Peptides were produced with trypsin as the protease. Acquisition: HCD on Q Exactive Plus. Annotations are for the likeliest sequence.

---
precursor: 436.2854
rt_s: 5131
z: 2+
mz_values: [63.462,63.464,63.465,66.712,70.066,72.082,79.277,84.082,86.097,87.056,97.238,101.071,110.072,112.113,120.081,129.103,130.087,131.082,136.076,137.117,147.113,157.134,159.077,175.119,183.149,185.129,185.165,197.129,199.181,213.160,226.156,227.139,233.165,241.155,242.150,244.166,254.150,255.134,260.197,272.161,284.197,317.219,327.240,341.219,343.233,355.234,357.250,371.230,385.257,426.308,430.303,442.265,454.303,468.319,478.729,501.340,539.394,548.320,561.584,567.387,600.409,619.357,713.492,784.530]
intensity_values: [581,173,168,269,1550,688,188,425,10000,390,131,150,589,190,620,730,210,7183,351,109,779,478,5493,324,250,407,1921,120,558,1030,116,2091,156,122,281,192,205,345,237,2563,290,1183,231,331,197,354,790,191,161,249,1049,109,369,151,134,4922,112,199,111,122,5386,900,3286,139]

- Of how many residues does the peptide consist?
  The peptide is 9 residues long.

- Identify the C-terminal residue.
  K (lysine).

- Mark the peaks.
  147.113 y1, 260.197 y2, 317.219 y3, 430.303 y4, 501.340 y5, 600.409 y6, 713.492 y7, 357.250 y7++, 784.530 y8, 159.077 b2, 272.161 b3, 371.230 b4, 442.265 b5, 129.103 y1-H2O, 130.087 y1-NH3, 254.150 b3-H2O, 131.082 a2, 244.166 a3, 343.233 a4, 157.134 int(AL-CO), 185.129 int(AL), 185.165 int(LV-CO), 213.160 int(LV), 242.150 int(ALG), 284.197 int(ALV), 341.219 int(VALG), 355.234 int(ALVA), 72.082 immonium V, 84.082 immonium K-NH3, 86.097 immonium L/I

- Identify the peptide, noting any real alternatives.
  SALVALGLK - confident

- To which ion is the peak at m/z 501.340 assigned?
  The ion at m/z 501.340 is y5, corresponding to the last 5 residues (ALGLK), charge 1+.

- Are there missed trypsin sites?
  No.

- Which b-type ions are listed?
  b2, b3, b4 and b5.